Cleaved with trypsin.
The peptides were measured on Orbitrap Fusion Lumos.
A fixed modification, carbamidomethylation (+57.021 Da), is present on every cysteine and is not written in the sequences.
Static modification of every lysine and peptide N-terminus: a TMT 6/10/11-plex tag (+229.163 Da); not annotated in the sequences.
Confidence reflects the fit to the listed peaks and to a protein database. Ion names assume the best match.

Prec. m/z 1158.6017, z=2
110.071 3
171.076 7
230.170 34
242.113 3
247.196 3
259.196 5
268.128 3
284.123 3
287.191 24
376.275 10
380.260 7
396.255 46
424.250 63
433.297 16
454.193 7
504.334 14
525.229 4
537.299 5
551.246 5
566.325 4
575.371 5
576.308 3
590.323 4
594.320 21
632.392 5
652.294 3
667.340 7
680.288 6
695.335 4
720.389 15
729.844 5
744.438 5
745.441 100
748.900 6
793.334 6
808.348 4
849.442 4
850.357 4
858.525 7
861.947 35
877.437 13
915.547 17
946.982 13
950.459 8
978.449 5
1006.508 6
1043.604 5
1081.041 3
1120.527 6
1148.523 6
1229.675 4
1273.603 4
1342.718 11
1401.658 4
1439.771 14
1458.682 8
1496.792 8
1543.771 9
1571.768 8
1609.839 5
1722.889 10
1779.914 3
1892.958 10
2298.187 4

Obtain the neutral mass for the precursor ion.
Neutral mass = 2 × (m/z − 1.00728) = 2315.189 Da.

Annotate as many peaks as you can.
376.275 y1 +K | 433.297 y2 +G | 504.334 y3 +A | 575.371 y4 +A | 632.392 y5 +G | 745.441 y6 +P[Oxidation] | 858.525 y7 +L | 915.547 y8 +G | 1043.604 y9 +Q | 1229.675 y11 +GE | 1342.718 y12 +P[Oxidation] | 1439.771 y13 +P | 720.389 y13²⁺ | 1496.792 y14 +G | 748.900 y14²⁺ | 1609.839 y15 +P[Oxidation] | 1722.889 y16 +P[Oxidation] | 861.947 y16²⁺ | 1779.914 y17 +G | 1892.958 y18 +P[Oxidation] | 946.982 y18²⁺ | 287.191 b1 +G | 424.250 b2 +H | 537.299 b3 +P[Oxidation] | 594.320 b4 +G | 877.437 b7 +P[Oxidation]P[Oxidation]G | 1273.603 b11 | 1401.658 b12 +Q | 1458.682 b13 +G | 729.844 b13²⁺ | 1571.768 b14 +L | 1006.508 y19-H2O²⁺ | 576.308 b4-H2O | 259.196 a1 | 396.255 a2 | 566.325 a4 | 849.442 a7 | 1543.771 a14 | 171.076 internal P[Oxidation]G | 242.113 internal P[Oxidation]GA | 268.128 internal P[Oxidation]GP | 284.123 internal P[Oxidation]GP[Oxidation] | 454.193 internal P[Oxidation]GP[Oxidation]P[Oxidation]G | 525.229 internal PP[Oxidation]GEQ | 551.246 internal P[Oxidation]GP[Oxidation]P[Oxidation]GP | 110.071 Imm-H | 230.170 intact tag

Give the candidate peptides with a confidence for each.
GHP[Oxidation]GP[Oxidation]P[Oxidation]GPP[Oxidation]GEQGLP[Oxidation]GAAGK (prob. 90%)